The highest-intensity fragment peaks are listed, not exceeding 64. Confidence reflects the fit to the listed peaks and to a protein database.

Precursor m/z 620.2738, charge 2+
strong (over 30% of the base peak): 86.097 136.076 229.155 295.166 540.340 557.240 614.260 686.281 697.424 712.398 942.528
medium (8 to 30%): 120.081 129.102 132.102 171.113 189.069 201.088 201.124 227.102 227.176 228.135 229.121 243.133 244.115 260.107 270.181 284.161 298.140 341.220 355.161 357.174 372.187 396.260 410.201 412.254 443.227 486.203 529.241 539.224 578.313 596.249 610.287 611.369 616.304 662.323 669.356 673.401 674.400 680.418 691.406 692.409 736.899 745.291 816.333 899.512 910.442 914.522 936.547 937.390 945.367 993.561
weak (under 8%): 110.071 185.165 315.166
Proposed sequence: MGAPEAGMAEYL (99%)
PTMs: none
Chemical formula: C53H82N12O18S2
Calculated monoisotopic mass: 1238.5311 Da
Error: +1.5 ppm
Cleavages seen: 8 of 11
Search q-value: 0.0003
Source protein: Ferritin heavy chain (Fth1, P09528)
Taxon: Mus musculus
Neutral mass: 1238.533 Da
Cleavage: one end was not made by the enzyme
Order not shown by the fragments: M1-G2, P4-E5, M8-A9
Assigned peaks:
86.097	immonium L/I
132.102	y1
136.076	immonium Y
189.069	b2
260.107	b3
295.166	y2
298.140	internal APE
355.161	internal GAPE
486.203	b5
529.241	a6
539.224	b6-H2O
557.240	b6
596.249	b7-H2O
614.260	b7
816.333	b9

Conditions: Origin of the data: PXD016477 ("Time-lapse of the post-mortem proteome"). The sample was prepared from Mus musculus. Conditions of this sample: strain: CBB6F1; material: mandible (dentary); genotype: wild type; treatment: post-mortem at 21 °C; time: 24 h post-mortem. Digestion enzyme: trypsin. MS/MS acquired on Q Exactive.